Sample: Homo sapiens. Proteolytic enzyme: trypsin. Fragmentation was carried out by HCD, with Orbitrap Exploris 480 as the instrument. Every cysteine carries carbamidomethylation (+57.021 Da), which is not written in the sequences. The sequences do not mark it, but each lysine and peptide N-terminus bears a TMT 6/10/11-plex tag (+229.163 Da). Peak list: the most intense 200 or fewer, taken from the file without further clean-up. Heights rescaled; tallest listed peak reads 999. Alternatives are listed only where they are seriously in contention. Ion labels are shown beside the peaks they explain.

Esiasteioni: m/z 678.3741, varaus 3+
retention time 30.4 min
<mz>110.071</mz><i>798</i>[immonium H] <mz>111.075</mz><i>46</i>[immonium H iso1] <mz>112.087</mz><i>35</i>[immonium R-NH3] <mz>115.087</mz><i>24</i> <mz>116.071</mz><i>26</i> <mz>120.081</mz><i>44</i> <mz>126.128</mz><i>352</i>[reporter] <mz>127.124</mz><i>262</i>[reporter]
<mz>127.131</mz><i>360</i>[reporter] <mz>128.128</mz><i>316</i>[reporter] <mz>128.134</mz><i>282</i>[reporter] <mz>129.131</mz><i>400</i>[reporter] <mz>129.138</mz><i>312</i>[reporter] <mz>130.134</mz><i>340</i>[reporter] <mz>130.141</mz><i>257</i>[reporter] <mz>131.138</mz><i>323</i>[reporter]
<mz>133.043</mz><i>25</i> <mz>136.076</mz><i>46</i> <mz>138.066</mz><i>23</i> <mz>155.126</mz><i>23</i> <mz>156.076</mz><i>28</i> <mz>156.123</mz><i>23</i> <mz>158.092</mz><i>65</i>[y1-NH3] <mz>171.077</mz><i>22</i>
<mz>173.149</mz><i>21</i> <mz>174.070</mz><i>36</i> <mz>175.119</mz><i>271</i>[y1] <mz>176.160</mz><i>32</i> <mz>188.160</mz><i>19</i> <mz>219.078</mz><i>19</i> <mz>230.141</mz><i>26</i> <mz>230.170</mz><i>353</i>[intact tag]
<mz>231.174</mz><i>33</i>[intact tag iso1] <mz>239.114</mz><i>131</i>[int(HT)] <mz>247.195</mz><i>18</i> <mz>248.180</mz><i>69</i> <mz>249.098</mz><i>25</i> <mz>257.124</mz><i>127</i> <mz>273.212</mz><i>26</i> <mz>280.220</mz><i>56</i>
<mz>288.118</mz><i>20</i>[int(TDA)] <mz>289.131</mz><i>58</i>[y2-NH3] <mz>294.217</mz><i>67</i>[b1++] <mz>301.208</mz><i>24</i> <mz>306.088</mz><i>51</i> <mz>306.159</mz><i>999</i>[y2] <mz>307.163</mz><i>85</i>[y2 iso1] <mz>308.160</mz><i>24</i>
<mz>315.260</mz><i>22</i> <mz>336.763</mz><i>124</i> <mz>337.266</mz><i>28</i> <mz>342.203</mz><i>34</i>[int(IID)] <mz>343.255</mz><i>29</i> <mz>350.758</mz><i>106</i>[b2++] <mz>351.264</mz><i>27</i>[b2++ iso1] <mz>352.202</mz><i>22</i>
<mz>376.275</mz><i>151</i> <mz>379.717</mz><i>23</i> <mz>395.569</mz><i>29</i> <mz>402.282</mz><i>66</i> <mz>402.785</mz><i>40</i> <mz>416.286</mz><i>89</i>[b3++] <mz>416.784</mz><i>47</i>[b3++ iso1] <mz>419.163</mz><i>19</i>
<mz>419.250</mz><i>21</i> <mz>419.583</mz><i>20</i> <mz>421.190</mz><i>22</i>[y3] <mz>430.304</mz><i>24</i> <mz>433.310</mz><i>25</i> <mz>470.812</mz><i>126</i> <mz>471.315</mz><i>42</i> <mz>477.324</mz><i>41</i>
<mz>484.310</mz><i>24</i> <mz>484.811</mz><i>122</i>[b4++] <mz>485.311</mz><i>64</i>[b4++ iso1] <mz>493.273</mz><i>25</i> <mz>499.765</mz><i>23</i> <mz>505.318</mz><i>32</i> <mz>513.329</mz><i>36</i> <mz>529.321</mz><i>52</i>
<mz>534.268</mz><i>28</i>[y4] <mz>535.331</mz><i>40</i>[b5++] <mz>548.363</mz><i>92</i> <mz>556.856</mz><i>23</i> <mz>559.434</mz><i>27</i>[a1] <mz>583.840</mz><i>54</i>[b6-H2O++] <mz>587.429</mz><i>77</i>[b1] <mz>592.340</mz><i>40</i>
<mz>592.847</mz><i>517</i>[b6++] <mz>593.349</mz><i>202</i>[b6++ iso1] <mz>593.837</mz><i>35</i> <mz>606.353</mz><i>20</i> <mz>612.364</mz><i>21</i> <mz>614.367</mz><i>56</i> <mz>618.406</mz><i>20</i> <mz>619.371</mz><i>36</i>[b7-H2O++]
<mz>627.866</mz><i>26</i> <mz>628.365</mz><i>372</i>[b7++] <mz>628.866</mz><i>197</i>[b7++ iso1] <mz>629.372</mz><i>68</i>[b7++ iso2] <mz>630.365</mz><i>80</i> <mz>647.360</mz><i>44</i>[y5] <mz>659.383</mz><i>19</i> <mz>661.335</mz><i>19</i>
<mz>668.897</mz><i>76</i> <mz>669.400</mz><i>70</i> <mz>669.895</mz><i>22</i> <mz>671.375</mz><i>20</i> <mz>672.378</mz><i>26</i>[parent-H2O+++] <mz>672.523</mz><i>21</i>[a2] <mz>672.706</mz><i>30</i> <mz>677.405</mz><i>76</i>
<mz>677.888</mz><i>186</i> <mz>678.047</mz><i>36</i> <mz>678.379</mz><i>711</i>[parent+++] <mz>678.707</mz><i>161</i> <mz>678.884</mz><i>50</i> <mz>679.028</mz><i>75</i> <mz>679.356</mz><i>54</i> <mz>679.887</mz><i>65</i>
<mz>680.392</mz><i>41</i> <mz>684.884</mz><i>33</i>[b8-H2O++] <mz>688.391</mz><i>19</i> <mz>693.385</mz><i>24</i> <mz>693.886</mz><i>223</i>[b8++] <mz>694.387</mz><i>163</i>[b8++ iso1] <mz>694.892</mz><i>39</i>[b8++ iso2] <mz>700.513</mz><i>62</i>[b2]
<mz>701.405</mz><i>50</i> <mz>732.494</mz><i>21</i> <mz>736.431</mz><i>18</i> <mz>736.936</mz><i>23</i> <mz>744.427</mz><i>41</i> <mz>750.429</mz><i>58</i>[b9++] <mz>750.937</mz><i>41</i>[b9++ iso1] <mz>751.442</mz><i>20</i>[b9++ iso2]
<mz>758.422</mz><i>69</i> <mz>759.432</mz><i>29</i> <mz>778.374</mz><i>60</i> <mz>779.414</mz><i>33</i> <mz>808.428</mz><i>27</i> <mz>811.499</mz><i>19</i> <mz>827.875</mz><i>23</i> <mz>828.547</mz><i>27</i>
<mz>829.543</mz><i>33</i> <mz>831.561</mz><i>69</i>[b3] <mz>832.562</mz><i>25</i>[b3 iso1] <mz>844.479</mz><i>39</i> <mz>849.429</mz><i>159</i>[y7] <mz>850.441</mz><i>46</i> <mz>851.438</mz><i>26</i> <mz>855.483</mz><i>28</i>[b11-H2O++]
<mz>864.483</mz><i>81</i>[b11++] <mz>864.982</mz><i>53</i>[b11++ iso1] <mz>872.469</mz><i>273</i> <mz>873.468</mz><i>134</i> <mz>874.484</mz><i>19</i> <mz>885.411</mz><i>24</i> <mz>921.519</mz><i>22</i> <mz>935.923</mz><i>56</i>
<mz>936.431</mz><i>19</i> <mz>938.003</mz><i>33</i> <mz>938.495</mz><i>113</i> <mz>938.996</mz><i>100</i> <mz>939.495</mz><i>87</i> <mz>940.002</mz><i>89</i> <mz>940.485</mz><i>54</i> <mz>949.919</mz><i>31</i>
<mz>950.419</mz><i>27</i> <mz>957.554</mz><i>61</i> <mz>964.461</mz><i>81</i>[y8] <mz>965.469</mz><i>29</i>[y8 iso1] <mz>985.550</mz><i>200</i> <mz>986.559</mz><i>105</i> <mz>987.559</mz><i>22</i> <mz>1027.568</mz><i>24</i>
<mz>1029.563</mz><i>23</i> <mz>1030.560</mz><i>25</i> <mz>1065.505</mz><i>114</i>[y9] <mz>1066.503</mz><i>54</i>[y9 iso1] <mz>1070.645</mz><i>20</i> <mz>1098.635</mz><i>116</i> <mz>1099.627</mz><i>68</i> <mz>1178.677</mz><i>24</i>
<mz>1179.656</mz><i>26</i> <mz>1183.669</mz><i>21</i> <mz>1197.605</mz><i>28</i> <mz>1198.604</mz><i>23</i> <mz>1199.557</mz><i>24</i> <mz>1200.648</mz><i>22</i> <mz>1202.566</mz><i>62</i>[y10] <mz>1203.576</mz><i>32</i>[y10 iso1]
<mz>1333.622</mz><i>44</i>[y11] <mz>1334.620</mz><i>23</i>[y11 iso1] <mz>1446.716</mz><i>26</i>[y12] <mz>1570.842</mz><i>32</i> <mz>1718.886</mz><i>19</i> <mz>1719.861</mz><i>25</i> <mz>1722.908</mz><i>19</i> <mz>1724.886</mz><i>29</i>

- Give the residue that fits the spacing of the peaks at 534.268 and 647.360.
  Measured gap 113.092 versus residue mass 113.084: a match to leucine or isoleucine (L/I).

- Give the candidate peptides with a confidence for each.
  1) KIMHTDAMIIDMR (0.99)

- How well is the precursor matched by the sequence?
  Compared with the calculated m/z (678.3752), the error amounts to -1.6 ppm.

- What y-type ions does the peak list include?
  y1, y2, y3, y4, y5, y7, y8, y9, y10, y11 and y12.